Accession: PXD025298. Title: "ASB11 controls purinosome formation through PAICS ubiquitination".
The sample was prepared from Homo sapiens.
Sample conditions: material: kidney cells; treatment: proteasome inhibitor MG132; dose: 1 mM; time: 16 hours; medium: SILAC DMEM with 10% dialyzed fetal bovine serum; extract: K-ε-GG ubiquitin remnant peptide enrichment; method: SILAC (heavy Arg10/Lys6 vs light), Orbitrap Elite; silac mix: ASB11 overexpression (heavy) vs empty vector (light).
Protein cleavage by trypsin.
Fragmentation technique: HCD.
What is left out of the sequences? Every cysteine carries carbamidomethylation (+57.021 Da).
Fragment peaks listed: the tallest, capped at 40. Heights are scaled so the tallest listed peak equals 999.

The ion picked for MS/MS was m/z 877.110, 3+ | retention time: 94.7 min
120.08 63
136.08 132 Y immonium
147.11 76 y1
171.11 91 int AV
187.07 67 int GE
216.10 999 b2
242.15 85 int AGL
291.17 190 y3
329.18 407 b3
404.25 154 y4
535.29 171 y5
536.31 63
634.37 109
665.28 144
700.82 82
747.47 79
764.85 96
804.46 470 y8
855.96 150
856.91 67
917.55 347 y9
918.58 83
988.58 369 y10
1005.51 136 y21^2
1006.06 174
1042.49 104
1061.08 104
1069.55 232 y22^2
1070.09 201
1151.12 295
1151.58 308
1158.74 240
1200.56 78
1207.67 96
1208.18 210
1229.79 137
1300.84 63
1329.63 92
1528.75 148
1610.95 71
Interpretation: TNLYQDDAVTGEAAGLALGLVMLGSK and a sodium ion in place of a proton (+21.982 Da), position not fixed by the fragments (0.90)
From protein: 26S proteasome non-ATPase regulatory subunit 1 (PSMD1, Q99460)